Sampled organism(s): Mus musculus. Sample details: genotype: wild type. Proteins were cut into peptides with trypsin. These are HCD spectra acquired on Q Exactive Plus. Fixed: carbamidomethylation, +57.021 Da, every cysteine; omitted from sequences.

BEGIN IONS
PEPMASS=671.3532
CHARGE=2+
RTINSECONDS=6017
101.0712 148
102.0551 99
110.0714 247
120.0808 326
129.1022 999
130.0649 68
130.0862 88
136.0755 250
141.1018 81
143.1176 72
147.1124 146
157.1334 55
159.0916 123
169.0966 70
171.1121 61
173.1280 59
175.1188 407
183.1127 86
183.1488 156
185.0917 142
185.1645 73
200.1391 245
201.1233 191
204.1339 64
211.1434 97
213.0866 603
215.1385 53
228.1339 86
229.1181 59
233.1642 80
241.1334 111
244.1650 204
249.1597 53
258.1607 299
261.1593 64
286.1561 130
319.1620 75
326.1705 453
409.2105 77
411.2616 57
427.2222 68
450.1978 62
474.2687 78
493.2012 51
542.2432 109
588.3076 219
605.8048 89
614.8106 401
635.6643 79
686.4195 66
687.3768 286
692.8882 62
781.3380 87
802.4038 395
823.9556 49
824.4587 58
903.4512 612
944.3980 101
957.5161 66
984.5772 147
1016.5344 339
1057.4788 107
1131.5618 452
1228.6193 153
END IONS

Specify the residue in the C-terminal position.
R, arginine.

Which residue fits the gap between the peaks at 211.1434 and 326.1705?
The match is aspartate (D): gap 115.0271, residue mass 115.0269.

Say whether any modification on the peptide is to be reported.
None.

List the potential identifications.
IPDLTDVNAIDR, 99%

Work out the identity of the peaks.
175.1188 is y1+ | 183.1488 is a2+ | 211.1434 is b2+ | 326.1705 is b3+ | 474.2687 is y4+ | 542.2432 is int(PDLTD) | 588.3076 is y5+ | 605.8048 is y11-H2O++ | 614.8106 is y11++ | 687.3768 is y6+ | 802.4038 is y7+ | 903.4512 is y8+ | 1016.5344 is y9+ | 1131.5618 is y10+ | 1228.6193 is y11+

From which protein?
Gamma-aminobutyric acid receptor subunit beta-2 (Gabrb2, P63137), residues 478 to 489 (shared; other genes: 1).

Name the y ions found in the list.
y1, y4, y5, y6, y7, y8, y9, y10 and y11.